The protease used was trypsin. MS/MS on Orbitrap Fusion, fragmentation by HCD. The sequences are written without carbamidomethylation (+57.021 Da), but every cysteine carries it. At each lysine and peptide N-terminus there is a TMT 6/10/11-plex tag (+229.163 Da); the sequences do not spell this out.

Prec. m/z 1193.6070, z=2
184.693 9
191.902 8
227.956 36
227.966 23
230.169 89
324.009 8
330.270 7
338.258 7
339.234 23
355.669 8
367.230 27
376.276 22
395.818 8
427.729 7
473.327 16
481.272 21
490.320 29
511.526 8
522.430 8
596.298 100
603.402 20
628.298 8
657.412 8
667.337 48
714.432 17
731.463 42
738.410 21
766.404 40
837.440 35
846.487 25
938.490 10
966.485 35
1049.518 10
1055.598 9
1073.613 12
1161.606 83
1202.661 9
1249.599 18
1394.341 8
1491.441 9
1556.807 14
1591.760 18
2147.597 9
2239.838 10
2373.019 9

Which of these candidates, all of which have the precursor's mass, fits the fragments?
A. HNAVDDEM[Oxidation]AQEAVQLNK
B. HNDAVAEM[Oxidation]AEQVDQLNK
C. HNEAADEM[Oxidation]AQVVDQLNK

Option B, HNDAVAEM[Oxidation]AEQVDQLNK. The matched b and y ions number 7 for A, 14 for B and 7 for C.

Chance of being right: 99%
Assigned peaks: intact tag (230.169) | a1+ (339.234) | b1+ (367.230) | y1+ (376.276) | b2+ (481.272) | y2+ (490.320) | b3+ (596.298) | y3+ (603.402) | b4+ (667.337) | y4-NH3+ (714.432) | y4+ (731.463) | a5+ (738.410) | b5+ (766.404) | b6+ (837.440) | y5+ (846.487) | a7+ (938.490) | b7+ (966.485) | b8-CH4SO+ (1049.518) | y7-H2O+ (1055.598) | y7+ (1073.613) | prec-CH4SO++ (1161.606) | y8+ (1202.661) | b10-CH4SO+ (1249.599) | y12-CH4SO+ (1556.807) | b13-CH4SO+ (1591.760)